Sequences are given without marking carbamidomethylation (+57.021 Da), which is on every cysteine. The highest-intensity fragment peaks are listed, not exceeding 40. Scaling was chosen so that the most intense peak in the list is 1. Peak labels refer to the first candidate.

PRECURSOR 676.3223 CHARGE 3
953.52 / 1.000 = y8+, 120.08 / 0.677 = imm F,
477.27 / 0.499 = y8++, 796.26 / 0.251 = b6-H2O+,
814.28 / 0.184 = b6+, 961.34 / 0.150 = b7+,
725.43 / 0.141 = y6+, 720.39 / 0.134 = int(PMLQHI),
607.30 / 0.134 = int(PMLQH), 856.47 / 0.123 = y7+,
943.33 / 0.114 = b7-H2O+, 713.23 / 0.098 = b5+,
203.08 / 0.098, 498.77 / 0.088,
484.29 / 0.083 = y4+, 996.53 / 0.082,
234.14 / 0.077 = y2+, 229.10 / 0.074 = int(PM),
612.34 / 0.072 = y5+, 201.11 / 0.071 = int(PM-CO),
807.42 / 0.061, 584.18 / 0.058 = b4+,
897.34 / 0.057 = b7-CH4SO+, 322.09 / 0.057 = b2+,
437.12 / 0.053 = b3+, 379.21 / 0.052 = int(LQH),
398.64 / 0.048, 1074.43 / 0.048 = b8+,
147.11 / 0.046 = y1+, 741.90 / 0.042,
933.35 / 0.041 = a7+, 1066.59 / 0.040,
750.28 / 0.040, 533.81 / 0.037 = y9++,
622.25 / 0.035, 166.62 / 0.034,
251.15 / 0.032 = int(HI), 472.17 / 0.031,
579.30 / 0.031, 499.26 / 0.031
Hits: {"(carb)-M(ox)MDFETFLPMLQHISK": "tentative, 55%", "(carb)-MM(ox)DFETFLPMLQHISK": "tentative, 45%"}
Same sequence; the site is what is uncertain.
Source protein: Myosin light chain 3 (MYL3, P08590)
Organism: Homo sapiens
Precursor neutral mass: 2025.945 Da

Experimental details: The sample was taken from Homo sapiens. Sample conditions: clinical group: histologically normal; time: adult; material: heart; extract: SDS-PAGE gel protein fractionation; method: gel fractionation, LTQ Orbitrap Velos; fraction: 19. Digestion protease: trypsin. Precursor fragmentation: HCD.